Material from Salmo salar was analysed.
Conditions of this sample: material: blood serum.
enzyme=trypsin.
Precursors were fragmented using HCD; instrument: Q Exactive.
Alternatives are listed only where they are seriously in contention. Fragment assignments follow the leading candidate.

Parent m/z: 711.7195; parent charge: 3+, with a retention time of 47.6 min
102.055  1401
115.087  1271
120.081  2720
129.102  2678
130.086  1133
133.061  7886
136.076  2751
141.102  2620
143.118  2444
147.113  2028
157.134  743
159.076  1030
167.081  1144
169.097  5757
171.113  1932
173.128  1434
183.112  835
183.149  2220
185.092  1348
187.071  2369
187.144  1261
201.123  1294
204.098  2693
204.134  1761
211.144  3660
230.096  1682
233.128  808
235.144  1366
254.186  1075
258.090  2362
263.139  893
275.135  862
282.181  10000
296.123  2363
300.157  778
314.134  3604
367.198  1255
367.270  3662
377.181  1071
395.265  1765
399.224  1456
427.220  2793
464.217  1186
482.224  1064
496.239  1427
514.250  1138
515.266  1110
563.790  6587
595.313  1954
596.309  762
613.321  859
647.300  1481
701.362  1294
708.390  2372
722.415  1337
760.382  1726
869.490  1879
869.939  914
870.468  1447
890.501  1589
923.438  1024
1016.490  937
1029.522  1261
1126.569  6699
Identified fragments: E immonium 102.055, F immonium 120.081, y1-18 129.102, y1-17 130.086, Y immonium 136.076, PA-28 internal 141.102, y1 147.113, PS-18 internal 167.081, PA internal 169.097, IS-28 internal 173.128, IS-18 internal 183.112, a2 183.149, PS internal 185.092, IS internal 201.123, y2 204.134, b2 211.144, PC(+57.02)-28 internal 230.096, a3 254.186, PC(+57.02) internal 258.090, b3 282.181, PSE-18 internal 296.123, PSE internal 314.134, y3 367.198, a4 367.270, b4 395.265, IPSE internal 427.220, PSEIS internal 514.250, y8^2 515.266, y9^2 563.790, y10^2 613.321, PC(+57.02)FGK(+57.02) internal 647.300, b7 708.390, y6 722.415, PC(+57.02)FGK(+57.02)L internal 760.382, y7 869.490, y15^2 869.939, b9-18 890.501, y8 1029.522, y9 1126.569
Ranking:
1) LPAIPSEISVPC(+57.02)FGK(+57.02)LYGK | medium
Measured neutral mass: 2132.137 Da